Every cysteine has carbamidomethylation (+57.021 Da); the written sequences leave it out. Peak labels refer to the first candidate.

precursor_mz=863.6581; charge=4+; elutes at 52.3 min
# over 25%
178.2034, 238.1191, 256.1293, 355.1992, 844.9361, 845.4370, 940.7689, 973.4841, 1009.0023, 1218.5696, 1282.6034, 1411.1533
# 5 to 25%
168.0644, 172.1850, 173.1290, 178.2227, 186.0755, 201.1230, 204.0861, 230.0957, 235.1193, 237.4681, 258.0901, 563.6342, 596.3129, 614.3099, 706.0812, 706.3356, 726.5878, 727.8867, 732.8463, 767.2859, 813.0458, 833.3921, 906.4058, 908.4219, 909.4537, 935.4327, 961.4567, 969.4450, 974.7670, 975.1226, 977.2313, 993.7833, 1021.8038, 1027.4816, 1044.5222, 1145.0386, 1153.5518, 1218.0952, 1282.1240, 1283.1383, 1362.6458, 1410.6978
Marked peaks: 961.46: y8, 727.89: y12++, 844.94: y14++, 563.63: y14+++, 909.45: y15++, 973.48: y16++, 1009.00: y17++, 1044.52: y18++, 1153.55: y19++, 1218.10: y20++, 1282.12: y21++, 908.42: y22+++, 940.77: y23+++, 1145.04: y19-NH3++, 256.13: b3-H2O, 355.20: b4-H2O, 614.31: b7-H2O, 173.13: internal-TV-CO, 201.12: internal-TV, 230.10: internal-PC-CO, 235.12: internal-PH, 258.09: internal-PC, 845.44: y14++ M+1
Candidate sequences:
  ATTVTGTPCQEW[Dioxidation]AAQEPHSHRIFTPETNPR | 0.40
  something unlisted | 0.60
Neutral mass: 3450.603 Da

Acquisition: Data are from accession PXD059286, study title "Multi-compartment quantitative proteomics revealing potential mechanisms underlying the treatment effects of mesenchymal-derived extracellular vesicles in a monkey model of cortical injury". Sample source (organism): Macaca mulatta. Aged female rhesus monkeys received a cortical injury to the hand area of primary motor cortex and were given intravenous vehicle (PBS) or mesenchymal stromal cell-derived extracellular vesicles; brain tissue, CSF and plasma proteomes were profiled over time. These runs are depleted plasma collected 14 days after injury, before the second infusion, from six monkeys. Sample conditions: material: depleted plasma; health: cortical injury of primary motor cortex; time: 14 days after injury (before second infusion). The enzyme used for digestion was trypsin. Instrument = Orbitrap Fusion Lumos; fragmentation = HCD.